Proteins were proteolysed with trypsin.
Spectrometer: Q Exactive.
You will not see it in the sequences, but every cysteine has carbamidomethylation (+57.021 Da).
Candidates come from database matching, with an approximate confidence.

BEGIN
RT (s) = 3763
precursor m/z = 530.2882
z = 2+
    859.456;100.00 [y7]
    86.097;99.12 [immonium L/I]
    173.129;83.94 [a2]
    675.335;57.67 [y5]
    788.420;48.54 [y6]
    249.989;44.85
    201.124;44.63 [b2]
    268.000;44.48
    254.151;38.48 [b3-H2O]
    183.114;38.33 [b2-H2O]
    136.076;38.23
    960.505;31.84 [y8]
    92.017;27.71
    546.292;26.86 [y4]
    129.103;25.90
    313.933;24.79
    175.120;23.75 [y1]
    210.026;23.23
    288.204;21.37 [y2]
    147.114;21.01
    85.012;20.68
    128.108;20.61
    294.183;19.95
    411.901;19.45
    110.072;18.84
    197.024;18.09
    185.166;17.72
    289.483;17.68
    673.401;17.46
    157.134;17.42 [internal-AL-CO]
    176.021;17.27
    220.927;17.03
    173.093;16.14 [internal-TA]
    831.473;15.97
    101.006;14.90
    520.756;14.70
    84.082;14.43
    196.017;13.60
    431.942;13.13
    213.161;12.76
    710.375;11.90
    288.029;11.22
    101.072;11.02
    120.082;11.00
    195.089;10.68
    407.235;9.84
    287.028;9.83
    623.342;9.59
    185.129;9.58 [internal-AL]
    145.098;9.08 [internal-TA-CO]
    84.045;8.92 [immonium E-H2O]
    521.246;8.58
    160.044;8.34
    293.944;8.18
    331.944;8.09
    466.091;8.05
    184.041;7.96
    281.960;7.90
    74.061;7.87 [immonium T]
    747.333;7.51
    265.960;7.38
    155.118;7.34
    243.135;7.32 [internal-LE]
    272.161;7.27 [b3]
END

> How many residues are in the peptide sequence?
Residue count: 9.

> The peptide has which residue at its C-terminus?
Arginine (R).

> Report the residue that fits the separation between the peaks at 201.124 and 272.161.
The spacing of 71.037 matches alanine (A), whose residue mass is 71.037.

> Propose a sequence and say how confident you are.
- VTALEEEIR 99%

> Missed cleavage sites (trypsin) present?
The peptide contains none.